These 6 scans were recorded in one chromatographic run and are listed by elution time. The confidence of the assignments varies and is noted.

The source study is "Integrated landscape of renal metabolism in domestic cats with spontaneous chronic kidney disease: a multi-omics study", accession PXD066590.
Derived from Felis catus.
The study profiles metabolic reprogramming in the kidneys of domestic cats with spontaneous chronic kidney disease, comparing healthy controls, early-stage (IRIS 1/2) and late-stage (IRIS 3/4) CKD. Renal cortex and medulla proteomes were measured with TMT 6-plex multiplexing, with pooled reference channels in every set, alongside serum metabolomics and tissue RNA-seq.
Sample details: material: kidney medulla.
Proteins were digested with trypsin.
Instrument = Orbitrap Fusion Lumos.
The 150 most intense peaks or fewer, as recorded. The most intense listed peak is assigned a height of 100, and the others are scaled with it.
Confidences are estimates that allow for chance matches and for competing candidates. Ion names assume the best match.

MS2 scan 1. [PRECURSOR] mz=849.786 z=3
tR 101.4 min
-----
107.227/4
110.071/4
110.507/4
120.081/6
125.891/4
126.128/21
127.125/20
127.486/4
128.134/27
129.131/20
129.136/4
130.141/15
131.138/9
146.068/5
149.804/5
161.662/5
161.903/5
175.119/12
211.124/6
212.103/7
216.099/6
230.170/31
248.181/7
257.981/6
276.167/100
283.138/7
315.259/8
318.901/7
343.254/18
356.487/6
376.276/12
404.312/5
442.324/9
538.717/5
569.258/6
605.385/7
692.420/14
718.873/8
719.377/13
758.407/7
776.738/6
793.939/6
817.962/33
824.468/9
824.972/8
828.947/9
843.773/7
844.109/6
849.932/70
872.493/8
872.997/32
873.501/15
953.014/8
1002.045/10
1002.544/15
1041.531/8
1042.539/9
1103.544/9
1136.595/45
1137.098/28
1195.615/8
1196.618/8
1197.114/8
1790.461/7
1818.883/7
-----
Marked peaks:
m/z 126.128: tag reporter
m/z 127.125: tag reporter
m/z 128.134: tag reporter
m/z 129.131: tag reporter
m/z 129.136: tag reporter
m/z 130.141: tag reporter
m/z 131.138: tag reporter
m/z 175.119: y1
m/z 216.099: y4-NH3 2+
m/z 230.170: whole tag
m/z 276.167: y2
m/z 315.259: a1
m/z 343.254: b1
m/z 442.324: b2
m/z 605.385: b3
m/z 692.420: b4
m/z 793.939: b13 2+
m/z 828.947: b14-NH3 2+
m/z 1002.045: b17 2+
m/z 1002.544: b17 2+ 13C
m/z 1136.595: b20 2+
m/z 1137.098: b20 2+ 13C
Candidate peptides:
  [TMT6plex]-IVYSPVAGTRPSESMVVPGN[Deamidated]TR (confidence 40%)

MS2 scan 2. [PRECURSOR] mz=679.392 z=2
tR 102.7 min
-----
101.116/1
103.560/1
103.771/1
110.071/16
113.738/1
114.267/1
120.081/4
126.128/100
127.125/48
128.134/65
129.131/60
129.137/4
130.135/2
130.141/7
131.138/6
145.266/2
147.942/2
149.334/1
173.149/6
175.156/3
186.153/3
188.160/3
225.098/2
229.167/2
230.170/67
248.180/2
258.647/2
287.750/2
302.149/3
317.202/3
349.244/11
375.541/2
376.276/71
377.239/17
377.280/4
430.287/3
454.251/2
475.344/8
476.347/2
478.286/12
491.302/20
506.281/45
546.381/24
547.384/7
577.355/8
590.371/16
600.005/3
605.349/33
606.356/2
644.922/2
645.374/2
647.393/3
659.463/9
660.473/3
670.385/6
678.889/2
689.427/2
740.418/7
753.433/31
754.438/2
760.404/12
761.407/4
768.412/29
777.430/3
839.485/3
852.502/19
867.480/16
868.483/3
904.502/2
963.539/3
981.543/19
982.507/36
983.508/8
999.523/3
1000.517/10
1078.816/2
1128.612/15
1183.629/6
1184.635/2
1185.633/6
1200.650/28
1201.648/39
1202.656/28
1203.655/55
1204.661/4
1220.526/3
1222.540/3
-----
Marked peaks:
m/z 120.081: imm(F)
m/z 126.128: tag reporter
m/z 127.125: tag reporter
m/z 128.134: tag reporter
m/z 129.131: tag reporter
m/z 129.137: tag reporter
m/z 130.135: tag reporter
m/z 130.141: tag reporter
m/z 131.138: tag reporter
m/z 230.170: whole tag
m/z 349.244: a1
m/z 376.276: y1
m/z 377.239: b1
m/z 377.280: y1 13C
m/z 478.286: a2
m/z 491.302: y2
m/z 506.281: b2
m/z 577.355: a3
m/z 590.371: y3
m/z 605.349: b3
m/z 606.356: b3 13C
m/z 670.385: prec-H2O 2+
m/z 740.418: a4
m/z 753.433: y4
m/z 754.438: y4 13C
m/z 768.412: b4
m/z 839.485: a5
m/z 852.502: y5
m/z 867.480: b5
m/z 868.483: b5 13C
m/z 963.539: y6-H2O
m/z 981.543: y6
m/z 982.507: b6
m/z 983.508: b6 13C
Candidate peptides:
  [TMT6plex]-FEVYVDK[TMT6plex] (confidence 99%)
Modifications: a TMT 6/10/11-plex tag on the N-terminus and a TMT 6/10/11-plex tag on K7; Bonds covered: 6 of 6; Peptide ends: one end was not made by the enzyme; Residues whose order the peaks leave open: none

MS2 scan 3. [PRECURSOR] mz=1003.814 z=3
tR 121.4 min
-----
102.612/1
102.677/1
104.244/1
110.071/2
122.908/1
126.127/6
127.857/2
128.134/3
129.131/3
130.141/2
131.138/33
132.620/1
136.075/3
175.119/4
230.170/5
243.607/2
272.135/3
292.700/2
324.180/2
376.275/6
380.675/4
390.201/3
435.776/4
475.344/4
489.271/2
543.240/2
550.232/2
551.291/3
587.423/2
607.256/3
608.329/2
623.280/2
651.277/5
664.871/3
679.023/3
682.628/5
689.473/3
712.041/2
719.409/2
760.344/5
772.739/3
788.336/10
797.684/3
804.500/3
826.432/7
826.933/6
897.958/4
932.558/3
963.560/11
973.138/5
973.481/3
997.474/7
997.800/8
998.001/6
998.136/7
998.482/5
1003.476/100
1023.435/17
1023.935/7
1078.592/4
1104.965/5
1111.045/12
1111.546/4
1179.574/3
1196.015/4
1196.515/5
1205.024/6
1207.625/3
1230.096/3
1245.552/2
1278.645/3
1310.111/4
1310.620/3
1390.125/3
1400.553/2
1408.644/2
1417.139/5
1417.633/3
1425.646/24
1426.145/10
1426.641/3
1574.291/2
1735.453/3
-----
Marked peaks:
m/z 110.071: imm(H)
m/z 126.127: tag reporter
m/z 128.134: tag reporter
m/z 129.131: tag reporter
m/z 130.141: tag reporter
m/z 131.138: tag reporter
m/z 136.075: imm(Y)
m/z 175.119: y1
m/z 230.170: whole tag
m/z 272.135: y2-NH3
m/z 390.201: b1
m/z 543.240: b7 2+
m/z 550.232: b2
m/z 623.280: a3
m/z 651.277: b3
m/z 760.344: a4
m/z 788.336: b4
m/z 897.958: y15 2+
m/z 963.560: y8
m/z 997.474: prec-H2O 3+
m/z 997.800: prec-H2O 3+ 13C
m/z 998.001: y17 2+
m/z 998.136: prec-H2O 3+ 13C2
m/z 1003.476: prec 3+
m/z 1023.435: b15 2+
m/z 1023.935: b15 2+ 13C
m/z 1078.592: y9
m/z 1104.965: b16 2+
m/z 1111.045: y19 2+
m/z 1111.546: y19 2+ 13C
m/z 1179.574: y20 2+
m/z 1196.015: b18-H2O 2+
m/z 1196.515: b18-H2O 2+ 13C
m/z 1205.024: b18 2+
m/z 1207.625: y10
m/z 1230.096: y21 2+
m/z 1245.552: b19-H2O 2+
m/z 1310.111: y22 2+
m/z 1310.620: y22 2+ 13C
m/z 1408.644: b22-H2O 2+
Candidate peptides:
  [TMT6plex]-C[Carbamidomethyl]C[Carbamidomethyl]THPEAERLSC[Carbamidomethyl]AEDYLSVVLNR with an M+1 precursor (confidence 99%)
Modifications: a TMT 6/10/11-plex tag on the N-terminus, carbamidomethylation on C1, carbamidomethylation on C2 and carbamidomethylation on C12; Bonds covered: 13 of 22; Residues whose order the peaks leave open: P5-E6, R9-A13, L17-S18, V19-N22

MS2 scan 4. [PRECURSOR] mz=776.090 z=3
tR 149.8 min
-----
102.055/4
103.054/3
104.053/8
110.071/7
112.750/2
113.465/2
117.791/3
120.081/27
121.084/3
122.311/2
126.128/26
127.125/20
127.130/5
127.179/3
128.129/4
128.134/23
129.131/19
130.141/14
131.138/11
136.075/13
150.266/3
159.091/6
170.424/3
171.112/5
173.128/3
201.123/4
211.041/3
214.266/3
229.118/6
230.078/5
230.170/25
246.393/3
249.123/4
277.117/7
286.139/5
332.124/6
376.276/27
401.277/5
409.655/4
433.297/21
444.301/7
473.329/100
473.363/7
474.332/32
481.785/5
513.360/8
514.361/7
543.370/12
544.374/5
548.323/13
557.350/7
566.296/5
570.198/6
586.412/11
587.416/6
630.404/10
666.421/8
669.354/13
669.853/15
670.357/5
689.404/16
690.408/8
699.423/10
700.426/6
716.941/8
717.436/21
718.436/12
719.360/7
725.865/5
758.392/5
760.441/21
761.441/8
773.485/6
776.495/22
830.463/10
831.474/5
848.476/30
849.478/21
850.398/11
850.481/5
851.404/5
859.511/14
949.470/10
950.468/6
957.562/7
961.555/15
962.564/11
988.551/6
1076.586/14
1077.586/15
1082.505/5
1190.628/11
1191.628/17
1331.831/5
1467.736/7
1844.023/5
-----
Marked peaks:
m/z 102.055: imm(E)
m/z 104.053: imm(M)
m/z 120.081: imm(F)
m/z 121.084: imm(F) 13C
m/z 126.128: tag reporter
m/z 127.125: tag reporter
m/z 127.130: tag reporter
m/z 128.129: tag reporter
m/z 128.134: tag reporter
m/z 129.131: tag reporter
m/z 130.141: tag reporter
m/z 131.138: tag reporter
m/z 171.112: int VA
m/z 201.123: int ID-CO
m/z 229.118: int ID
m/z 230.078: int DN
m/z 230.170: whole tag
m/z 249.123: int FE-CO
m/z 277.117: int FE
m/z 376.276: y1
m/z 444.301: b2
m/z 473.329: y2
m/z 474.332: y2 13C
m/z 543.370: b3
m/z 544.374: b3 13C
m/z 630.404: b4
m/z 689.404: y4
m/z 690.408: y4 13C
m/z 699.423: b5-H2O
m/z 700.426: b5-H2O 13C
m/z 717.436: b5
m/z 718.436: b5 13C
m/z 760.441: y5
m/z 761.441: y5 13C
m/z 830.463: b6-H2O
m/z 848.476: b6
m/z 849.478: b6 13C
m/z 850.481: b6 13C2
m/z 859.511: y6
m/z 961.555: b7
m/z 962.564: b7 13C
m/z 988.551: y7
m/z 1076.586: b8
m/z 1077.586: b8 13C
m/z 1190.628: b9
m/z 1191.628: b9 13C
Candidate peptides:
  [TMT6plex]-TLVSSMIDNFEVASEPK[TMT6plex] with an M+1 precursor (confidence 99%)
Modifications: a TMT 6/10/11-plex tag on the N-terminus and a TMT 6/10/11-plex tag on K17; Bonds covered: 14 of 16; Residues whose order the peaks leave open: T1-L2, S14-E15

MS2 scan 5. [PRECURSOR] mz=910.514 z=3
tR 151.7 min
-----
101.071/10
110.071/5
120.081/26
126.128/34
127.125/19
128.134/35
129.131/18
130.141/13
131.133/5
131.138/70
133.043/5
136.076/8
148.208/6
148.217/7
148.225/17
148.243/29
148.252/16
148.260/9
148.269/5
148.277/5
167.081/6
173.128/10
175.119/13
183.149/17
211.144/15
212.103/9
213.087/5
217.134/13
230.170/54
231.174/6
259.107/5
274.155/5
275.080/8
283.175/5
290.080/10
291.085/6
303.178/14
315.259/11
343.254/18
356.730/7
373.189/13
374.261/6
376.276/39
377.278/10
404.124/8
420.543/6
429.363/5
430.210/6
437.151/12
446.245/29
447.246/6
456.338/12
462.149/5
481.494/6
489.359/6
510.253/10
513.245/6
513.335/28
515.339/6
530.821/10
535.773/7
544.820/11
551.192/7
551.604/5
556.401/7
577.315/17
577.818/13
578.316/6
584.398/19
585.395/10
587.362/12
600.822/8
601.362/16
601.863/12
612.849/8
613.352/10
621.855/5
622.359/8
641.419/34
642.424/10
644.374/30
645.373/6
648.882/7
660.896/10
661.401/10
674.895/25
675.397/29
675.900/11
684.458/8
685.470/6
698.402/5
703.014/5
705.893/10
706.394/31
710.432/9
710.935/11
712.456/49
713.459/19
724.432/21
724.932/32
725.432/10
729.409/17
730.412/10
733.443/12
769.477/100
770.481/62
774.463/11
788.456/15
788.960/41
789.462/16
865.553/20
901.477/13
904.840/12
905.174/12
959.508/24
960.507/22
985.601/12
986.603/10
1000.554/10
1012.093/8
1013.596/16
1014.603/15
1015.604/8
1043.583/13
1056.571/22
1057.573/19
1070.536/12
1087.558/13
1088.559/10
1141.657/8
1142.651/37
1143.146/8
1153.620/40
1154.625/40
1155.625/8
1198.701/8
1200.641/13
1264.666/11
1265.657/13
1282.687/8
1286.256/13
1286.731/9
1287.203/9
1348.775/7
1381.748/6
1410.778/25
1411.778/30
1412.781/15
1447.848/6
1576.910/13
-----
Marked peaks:
m/z 101.071: imm(Q)
m/z 120.081: imm(F)
m/z 126.128: tag reporter
m/z 127.125: tag reporter
m/z 128.134: tag reporter
m/z 129.131: tag reporter
m/z 130.141: tag reporter
m/z 131.133: tag reporter
m/z 131.138: tag reporter
m/z 136.076: imm(Y)
m/z 175.119: y1
m/z 230.170: whole tag
m/z 231.174: whole tag 13C
m/z 303.178: y2
m/z 446.245: b2
m/z 447.246: b2 13C
m/z 510.253: int PPSLD
m/z 544.820: b7 2+
m/z 577.315: y10 2+
m/z 577.818: y10 2+ 13C
m/z 578.316: y10 2+ 13C2
m/z 601.362: b8 2+
m/z 601.863: b8 2+ 13C
m/z 644.374: y5
m/z 645.373: y5 13C
m/z 674.895: b9 2+
m/z 675.397: b9 2+ 13C
m/z 675.900: b9 2+ 13C2
m/z 698.402: b4-NH3
m/z 724.432: b10 2+
m/z 724.932: b10 2+ 13C
m/z 725.432: b10 2+ 13C2
m/z 788.456: b11 2+
m/z 788.960: b11 2+ 13C
m/z 789.462: b11 2+ 13C2
m/z 959.508: y8
m/z 960.507: y8 13C
m/z 1056.571: y9
m/z 1057.573: y9 13C
m/z 1153.620: y10
m/z 1154.625: y10 13C
m/z 1155.625: y10 13C2
m/z 1264.666: y11-NH3
m/z 1348.775: b9
m/z 1447.848: b10
Candidate peptides:
  [TMT6plex]-TDLRPIYIFVQPPSLDVLEQR with an M+1 precursor (confidence 85%)
  [TMT6plex]-TDLRPIYIFVQ[Deamidated]PPSLDVLEQR (confidence 10%)
Modifications: a TMT 6/10/11-plex tag on the N-terminus; Bonds covered: 11 of 20; Residues whose order the peaks leave open: T1-D2, L3-Y7, S14-D16, V17-E19

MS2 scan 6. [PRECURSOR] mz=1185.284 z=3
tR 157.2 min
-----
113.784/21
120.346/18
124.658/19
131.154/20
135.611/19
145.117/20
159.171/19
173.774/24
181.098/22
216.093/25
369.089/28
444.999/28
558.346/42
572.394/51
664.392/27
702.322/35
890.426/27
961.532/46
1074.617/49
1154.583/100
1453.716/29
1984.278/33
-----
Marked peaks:
m/z 558.346: b3
m/z 702.322: y6
m/z 961.532: b7
m/z 1074.617: b8
m/z 1154.583: y10
Candidate peptides:
  [TMT6plex]-VTQFGAQLQC[Carbamidomethyl]VTGPQAALGELPLEIYYGGSR with an M+1 precursor (confidence 60%)